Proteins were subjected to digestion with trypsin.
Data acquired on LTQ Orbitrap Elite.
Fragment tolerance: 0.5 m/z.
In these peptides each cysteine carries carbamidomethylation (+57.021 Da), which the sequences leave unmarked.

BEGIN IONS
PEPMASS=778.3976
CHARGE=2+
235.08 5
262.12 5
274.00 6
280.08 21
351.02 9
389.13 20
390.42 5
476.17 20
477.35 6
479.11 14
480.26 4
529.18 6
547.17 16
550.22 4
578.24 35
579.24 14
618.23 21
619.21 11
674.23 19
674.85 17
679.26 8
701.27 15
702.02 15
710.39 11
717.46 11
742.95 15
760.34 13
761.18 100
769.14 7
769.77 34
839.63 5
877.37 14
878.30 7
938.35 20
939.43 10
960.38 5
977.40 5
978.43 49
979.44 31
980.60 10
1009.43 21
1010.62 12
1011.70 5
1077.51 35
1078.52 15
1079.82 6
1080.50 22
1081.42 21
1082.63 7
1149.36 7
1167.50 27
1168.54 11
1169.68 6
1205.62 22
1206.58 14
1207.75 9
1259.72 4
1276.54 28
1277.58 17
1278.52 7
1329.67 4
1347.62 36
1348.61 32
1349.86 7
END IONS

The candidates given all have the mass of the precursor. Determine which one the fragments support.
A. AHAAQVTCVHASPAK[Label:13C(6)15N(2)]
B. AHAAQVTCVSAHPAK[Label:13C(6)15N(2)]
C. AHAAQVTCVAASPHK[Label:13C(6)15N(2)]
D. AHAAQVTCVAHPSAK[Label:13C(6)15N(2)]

AHAAQVTCVAASPHK[Label:13C(6)15N(2)], listed as C. b and y ions matched: 18 for A, 18 for B, 24 for C and 20 for D.

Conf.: 99%
Marked peaks:
- 389.13: y3
- 476.17: y4
- 547.17: y5
- 618.23: y6
- 717.46: y7
- 877.37: y8
- 978.43: y9
- 1077.51: y10
- 1205.62: y11
- 1276.54: y12
- 1347.62: y13
- 674.23: y13^2+
- 742.95: y14^2+
- 280.08: b3
- 351.02: b4
- 479.11: b5
- 578.24: b6
- 679.26: b7
- 938.35: b9
- 1009.43: b10
- 1080.50: b11
- 1167.50: b12
- 701.27: b14^2+
- 529.18: y5-H2O
- 960.38: y9-H2O
- 1259.72: y12-NH3
- 1329.67: y13-H2O
- 262.12: b3-H2O
- 1149.36: b12-H2O
- 550.22: a6
- 769.77: parent-H2O^2+
- 477.35: y4 isotope
- 480.26: b5 isotope
- 579.24: b6 isotope
- 619.21: y6 isotope
- 878.30: y8 isotope
- 939.43: b9 isotope
- 979.44: y9 isotope
- 1010.62: b10 isotope
- 1078.52: y10 isotope
- 1168.54: b12 isotope
- 1206.58: y11 isotope
- 1277.58: y12 isotope
- 1348.61: y13 isotope